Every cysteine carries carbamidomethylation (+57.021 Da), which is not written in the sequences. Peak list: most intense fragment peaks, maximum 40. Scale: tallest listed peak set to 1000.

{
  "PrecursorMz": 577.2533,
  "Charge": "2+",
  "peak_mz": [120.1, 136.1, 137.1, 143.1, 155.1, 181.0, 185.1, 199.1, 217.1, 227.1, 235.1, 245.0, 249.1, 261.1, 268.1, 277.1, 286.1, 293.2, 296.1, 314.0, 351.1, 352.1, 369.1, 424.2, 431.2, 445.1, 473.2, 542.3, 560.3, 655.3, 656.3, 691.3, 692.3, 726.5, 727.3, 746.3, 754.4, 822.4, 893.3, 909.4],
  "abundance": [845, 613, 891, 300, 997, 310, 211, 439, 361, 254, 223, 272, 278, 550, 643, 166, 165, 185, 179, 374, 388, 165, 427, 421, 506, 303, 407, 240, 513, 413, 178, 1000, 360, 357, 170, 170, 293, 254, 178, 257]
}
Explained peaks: {"155.1": "y1", "268.1": "y2", "431.2": "y3", "560.3": "y4", "691.3": "y5", "822.4": "y6", "909.4": "y7", "245.0": "b2", "137.1": "y1-H2O", "542.3": "y4-H2O", "227.1": "b2-H2O", "314.0": "b3-H2O", "445.1": "b4-H2O", "217.1": "a2", "136.1": "Y immonium", "692.3": "y5 iso1"}
Candidate peptides:
* EDSMMEYLK[Label:13C(6)15N(2)] (prob. 99%)
Modified residues: a heavy SILAC label on K9 | Molecular formula: C42[13C]6H76N8[15N]2O18S2 | Error: -0.2 ppm | Share of listed intensity explained: 51% | Cleavages seen: 7 of 8 | Source protein: Radixin (RDX, P35241) | Position in protein: 185-193 | Precursor neutral mass: 1152.492 Da | Stretches of unproven order: E1-D2

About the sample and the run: The sample was taken from Homo sapiens. Measured on Orbitrap Fusion. The fragment scans are low resolution (about ±0.5 m/z).